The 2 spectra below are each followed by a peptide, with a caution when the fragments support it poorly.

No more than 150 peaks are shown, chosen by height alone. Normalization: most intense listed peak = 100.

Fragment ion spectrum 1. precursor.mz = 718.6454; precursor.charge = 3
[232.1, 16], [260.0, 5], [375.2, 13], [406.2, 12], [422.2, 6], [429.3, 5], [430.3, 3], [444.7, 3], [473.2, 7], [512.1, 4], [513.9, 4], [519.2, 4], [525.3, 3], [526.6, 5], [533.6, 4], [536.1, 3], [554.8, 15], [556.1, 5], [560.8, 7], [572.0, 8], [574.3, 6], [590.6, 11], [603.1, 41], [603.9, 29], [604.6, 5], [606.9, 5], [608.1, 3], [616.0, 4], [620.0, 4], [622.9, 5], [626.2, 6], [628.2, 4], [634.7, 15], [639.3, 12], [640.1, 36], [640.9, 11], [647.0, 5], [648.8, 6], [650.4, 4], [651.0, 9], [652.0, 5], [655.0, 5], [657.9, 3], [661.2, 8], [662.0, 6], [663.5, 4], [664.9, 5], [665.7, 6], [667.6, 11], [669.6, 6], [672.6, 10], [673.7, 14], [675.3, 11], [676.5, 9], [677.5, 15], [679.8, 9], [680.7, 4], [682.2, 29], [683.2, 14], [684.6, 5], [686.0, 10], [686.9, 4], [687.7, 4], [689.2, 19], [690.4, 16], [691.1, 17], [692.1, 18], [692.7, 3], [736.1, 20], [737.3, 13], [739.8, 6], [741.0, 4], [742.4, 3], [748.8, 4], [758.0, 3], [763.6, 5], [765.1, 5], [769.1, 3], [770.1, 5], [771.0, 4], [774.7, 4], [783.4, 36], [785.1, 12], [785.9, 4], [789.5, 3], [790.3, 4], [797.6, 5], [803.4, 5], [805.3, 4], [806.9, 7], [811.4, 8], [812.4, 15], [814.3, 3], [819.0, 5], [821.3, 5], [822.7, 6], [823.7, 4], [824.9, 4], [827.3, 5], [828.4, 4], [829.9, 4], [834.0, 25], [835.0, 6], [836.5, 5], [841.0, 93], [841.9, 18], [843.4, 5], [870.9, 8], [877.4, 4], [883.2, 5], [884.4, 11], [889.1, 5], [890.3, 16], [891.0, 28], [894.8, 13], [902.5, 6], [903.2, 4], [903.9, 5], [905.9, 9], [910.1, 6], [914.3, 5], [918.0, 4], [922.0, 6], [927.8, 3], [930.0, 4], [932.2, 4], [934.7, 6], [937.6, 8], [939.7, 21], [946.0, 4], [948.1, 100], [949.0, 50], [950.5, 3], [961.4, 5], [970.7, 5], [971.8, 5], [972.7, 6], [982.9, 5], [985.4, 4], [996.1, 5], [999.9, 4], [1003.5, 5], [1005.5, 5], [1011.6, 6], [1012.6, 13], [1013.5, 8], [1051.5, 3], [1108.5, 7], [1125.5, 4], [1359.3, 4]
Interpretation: C(cam)VDVDEC(cam)APPAEPC(cam)GKGHR 99%
Modifications: carbamidomethylation on C1, carbamidomethylation on C7 and carbamidomethylation on C14 | Molecular formula: C86H136N28O31S3 | Monoisotopic mass: 2152.9088 Da | Source protein: Fibulin-1 (FBLN1, P23142) | Organism: Homo sapiens
Ions assigned: a2+ (232.1) | b3+ (375.2) | y7++ (406.2) | y10++ (554.8) | y11++ (603.1) | y12++ (639.3) | b12++ (672.6) | y14++ (783.4) | y7+ (811.4) | y15++ (841.0) | b16-H2O++ (884.4) | y16++ (890.3) | y17++ (948.1) | y10+ (1108.5)

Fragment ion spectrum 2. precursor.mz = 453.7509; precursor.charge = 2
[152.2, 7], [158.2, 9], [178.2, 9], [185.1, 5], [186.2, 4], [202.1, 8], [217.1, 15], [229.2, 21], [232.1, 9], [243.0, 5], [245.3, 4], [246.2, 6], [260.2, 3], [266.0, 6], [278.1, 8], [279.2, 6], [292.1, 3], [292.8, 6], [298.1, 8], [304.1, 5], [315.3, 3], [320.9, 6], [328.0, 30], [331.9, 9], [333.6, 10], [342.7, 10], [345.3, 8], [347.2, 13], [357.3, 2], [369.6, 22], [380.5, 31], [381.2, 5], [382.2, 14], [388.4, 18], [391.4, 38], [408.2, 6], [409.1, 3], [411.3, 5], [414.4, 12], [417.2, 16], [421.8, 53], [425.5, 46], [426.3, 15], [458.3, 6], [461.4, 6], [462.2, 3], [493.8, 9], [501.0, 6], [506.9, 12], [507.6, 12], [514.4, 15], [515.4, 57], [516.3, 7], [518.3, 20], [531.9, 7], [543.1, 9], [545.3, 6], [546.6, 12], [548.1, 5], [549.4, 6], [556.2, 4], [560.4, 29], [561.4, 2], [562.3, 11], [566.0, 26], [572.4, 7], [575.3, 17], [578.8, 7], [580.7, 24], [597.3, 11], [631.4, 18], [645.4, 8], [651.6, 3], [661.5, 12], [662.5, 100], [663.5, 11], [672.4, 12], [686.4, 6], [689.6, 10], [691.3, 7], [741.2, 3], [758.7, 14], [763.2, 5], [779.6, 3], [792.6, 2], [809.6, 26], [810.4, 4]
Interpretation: LAFEVAEK 25%
Ions assigned: b2+ (185.1) | y3+ (347.2) | b4+ (461.4) | b5+ (560.4) | b5+ M+1 (561.4) | y5+ (575.3) | b6+ (631.4)

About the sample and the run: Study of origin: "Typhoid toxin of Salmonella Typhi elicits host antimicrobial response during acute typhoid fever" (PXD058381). Taxon: Homo sapiens. Experimental condition: material: blood plasma, immunodepleted of 14 abundant proteins. Cleaved with trypsin. How were the spectra acquired? On LTQ Orbitrap Elite, using CID. The fragment scans are low resolution (about ±0.5 m/z).